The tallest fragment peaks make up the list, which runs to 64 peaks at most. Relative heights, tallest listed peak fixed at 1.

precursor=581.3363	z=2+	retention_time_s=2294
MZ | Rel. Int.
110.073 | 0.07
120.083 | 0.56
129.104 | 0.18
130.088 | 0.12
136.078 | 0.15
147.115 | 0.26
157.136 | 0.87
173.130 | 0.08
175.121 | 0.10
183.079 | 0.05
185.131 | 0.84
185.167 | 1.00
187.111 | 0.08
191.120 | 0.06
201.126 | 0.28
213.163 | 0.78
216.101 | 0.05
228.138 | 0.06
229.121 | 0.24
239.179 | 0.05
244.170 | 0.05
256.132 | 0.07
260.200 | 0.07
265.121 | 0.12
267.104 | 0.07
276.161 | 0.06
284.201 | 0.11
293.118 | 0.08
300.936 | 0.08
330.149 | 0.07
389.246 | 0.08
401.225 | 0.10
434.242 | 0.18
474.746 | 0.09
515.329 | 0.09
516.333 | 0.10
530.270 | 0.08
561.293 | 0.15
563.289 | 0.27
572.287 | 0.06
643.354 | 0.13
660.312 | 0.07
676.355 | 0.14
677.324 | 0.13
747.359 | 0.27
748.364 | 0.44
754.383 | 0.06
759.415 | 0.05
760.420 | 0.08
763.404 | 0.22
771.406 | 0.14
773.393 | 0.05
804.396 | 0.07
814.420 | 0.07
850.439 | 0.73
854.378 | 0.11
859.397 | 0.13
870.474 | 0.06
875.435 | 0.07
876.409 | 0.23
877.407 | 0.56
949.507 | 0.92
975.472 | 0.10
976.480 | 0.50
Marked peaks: 175.12 y1, 185.17 a2, 213.16 b2, 434.24 y4, 563.29 y5, 763.40 y7, 850.44 y8, 949.51 y9
Possible sequences:
* VIVSSIEGTTR - 0.99
Formula: C49H88N14O18 | Theoretical neutral mass: 1160.6401 Da | Explained intensity: 32% | Bonds covered: 6 of 10 | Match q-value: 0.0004 | Measured neutral mass: 1160.658 Da | Residues whose order the peaks leave open: V1-I2, S5-I6, G8-T10
Looks chimeric with: ALVEADGDLEK (2+), giving 147.12 y1, 185.13 b2, 276.16 y2, 284.20 b3, 389.25 y3, 561.29 y5, 747.36 y7, 876.41 y8, 975.47 y9

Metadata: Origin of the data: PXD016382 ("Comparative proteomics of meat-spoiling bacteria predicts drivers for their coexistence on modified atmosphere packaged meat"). Experimental condition: material: bacterial cells; medium: meat simulation medium; time: exponential growth phase. Peptides were generated by digestion with trypsin. Acquisition details: instrument Q Exactive HF-X, fragmentation HCD.